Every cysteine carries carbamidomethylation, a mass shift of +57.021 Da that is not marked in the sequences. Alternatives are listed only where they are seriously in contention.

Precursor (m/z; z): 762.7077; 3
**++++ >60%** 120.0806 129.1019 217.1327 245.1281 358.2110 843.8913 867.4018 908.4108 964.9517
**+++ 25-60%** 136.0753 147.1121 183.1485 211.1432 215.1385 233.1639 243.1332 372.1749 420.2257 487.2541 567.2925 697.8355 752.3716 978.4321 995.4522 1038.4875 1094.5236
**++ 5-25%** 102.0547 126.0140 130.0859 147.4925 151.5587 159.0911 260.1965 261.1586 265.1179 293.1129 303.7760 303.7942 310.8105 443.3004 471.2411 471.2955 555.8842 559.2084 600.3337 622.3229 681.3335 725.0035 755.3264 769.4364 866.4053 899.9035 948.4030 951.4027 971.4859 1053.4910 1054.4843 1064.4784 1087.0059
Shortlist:
#1 LPFIEYEGDKVQDANFCIK: confident
PTMs: only the fixed ones
Elemental formula: C104H156N24O32S
Precursor mass error: -1.1 ppm
Intensity explained: 83%
From protein: Failed axon connections homolog (LOC116292858, A0A6P8HM51)
Neutral mass: 2285.101 Da
Interpreted peaks: 245.1281 -> PF internal; 120.0806 -> immonium F; 908.4108 -> y15^2; 358.2110 -> b3; 217.1327 -> PF-CO internal; 129.1019 -> y1-H2O; 843.8913 -> y14^2; 964.9517 -> y16^2; 867.4018 -> y7; 211.1432 -> b2; 183.1485 -> a2; 147.1121 -> y1; 243.1332 -> IE internal; 995.4522 -> y8; 1038.4875 -> y17^2; 1094.5236 -> y9; 752.3716 -> y6; 215.1385 -> IE-CO internal; 233.1639 -> FI-CO internal; 136.0753 -> immonium Y; 697.8355 -> y12^2; 978.4321 -> y8-NH3; 567.2925 -> y4; 487.2541 -> PFIE internal; 420.2257 -> y3; 260.1965 -> y2; 261.1586 -> FI internal; 130.0859 -> y1-NH3; 600.3337 -> b5; 1087.0059 -> y18^2; 681.3335 -> y5; 293.1129 -> EY internal; 899.9035 -> y15-NH3^2; 443.3004 -> a4; 1064.4784 -> b9; 471.2955 -> b4; 265.1179 -> EY-CO internal; 102.0547 -> immonium E

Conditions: In terms of species, the sample is from Actinia fragacea. Experimental condition: extract: SDT buffer protein extract, trypsin digest. Proteolytic enzyme: trypsin. Spectra were recorded on Q Exactive HF using HCD fragmentation.